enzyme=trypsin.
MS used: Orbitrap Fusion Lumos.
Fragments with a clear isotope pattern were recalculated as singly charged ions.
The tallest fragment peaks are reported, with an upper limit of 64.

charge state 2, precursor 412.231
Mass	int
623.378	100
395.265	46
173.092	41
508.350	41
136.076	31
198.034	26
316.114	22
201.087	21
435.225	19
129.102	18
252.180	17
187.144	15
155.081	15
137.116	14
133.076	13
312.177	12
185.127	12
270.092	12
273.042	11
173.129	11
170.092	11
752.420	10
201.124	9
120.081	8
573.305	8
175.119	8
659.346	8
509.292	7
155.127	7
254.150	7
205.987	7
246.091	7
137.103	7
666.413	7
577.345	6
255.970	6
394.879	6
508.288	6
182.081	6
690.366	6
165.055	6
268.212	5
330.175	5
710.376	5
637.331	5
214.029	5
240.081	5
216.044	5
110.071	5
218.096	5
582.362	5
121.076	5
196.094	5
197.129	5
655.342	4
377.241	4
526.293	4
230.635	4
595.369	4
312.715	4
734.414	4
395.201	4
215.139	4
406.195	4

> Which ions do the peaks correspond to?
185.127: y1, 395.265: y3, 508.350: y4, 623.378: y5, 752.420: y6, 201.087: b2, 316.114: b3, 734.414: y6-H2O, 173.092: a2

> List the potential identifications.
AEDLPLR[+10.0083] (98%)